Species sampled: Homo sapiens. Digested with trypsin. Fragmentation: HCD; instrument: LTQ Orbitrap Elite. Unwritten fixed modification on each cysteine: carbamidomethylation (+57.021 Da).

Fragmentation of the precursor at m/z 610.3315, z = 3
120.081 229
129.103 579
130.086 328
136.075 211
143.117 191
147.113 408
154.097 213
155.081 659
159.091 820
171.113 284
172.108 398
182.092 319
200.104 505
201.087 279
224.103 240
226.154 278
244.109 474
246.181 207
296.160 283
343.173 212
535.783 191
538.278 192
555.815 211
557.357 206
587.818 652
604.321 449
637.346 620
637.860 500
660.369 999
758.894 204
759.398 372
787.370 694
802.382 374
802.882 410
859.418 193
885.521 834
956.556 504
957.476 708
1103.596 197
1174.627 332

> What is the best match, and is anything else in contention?
QALGWVAM[+15.9949]APKPGPYVK
Assignment confidence: firm

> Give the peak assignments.
147.11 y1 | 246.18 y2 | 660.37 y6 | 885.52 y8 | 956.56 y9 | 1103.60 y10 | 1174.63 y11 | 587.82 y11++ | 637.35 y12++ | 758.89 y14++ | 200.10 b2 | 129.10 y1-H2O | 130.09 y1-NH3 | 555.82 y11-CH4SO++ | 182.09 b2-H2O | 296.16 b3-NH3 | 538.28 b5-H2O | 172.11 a2 | 604.32 precursor-H2O+++ | 143.12 internal LG-CO | 155.08 internal PG | 171.11 internal LG | 226.15 internal PK | 244.11 internal GW | 136.08 immonium Y | 159.09 immonium W | 759.40 y14++ isotope

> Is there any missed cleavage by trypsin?
No, none.

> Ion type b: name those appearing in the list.
b2.

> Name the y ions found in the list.
y1, y2, y6, y8, y9, y10, y11, y12 and y14.

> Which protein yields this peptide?
Adenylyl cyclase-associated protein 1 (CAP1, Q01518), residues 139 to 155.